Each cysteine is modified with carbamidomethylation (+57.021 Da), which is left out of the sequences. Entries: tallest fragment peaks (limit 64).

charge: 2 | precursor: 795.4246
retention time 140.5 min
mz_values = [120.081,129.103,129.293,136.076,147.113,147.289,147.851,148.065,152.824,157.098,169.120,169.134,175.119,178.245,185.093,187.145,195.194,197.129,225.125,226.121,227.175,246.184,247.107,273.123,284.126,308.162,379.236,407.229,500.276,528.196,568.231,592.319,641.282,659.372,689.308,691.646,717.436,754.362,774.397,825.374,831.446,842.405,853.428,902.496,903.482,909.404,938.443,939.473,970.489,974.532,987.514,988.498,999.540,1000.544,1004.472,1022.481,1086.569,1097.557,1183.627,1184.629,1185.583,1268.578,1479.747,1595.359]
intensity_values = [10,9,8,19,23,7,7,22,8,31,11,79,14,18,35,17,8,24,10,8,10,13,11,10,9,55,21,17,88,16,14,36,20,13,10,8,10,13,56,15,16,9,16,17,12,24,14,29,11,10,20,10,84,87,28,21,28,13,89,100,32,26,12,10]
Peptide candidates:
1) [Gln->pyro-Glu]-QVPVPSPADDEILVK (prob. 0.99)
Mods: cyclisation to pyroglutamate on the N-terminus | Chemical formula: C72H116N16O24 | Monoisotopic mass: 1588.8348 Da | Precursor error: -0.1 ppm | Share of listed intensity explained: 48% | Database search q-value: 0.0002 | Species: Caenorhabditis elegans
Peak annotations:
  129.103 y1-H2O
  147.113 y1
  246.184 y2
  284.126 int. PAD
  308.162 b3
  379.236 a4
  407.229 b4
  500.276 y9²⁺
  528.196 int. PADDE
  592.319 y11²⁺
  641.282 int. PADDEI
  831.446 y7
  902.496 y8
  999.540 y9
  1000.544 y9 M+1
  1086.569 y10
  1183.627 y11
  1184.629 y11 M+1

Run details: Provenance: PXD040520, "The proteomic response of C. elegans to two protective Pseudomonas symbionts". Sample origin: Caenorhabditis elegans. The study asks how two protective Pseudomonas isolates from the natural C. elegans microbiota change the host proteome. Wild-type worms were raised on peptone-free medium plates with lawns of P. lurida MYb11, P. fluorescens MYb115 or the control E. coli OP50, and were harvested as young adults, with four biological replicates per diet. Proteolytic enzyme: trypsin. These are HCD spectra acquired on Orbitrap Fusion Lumos.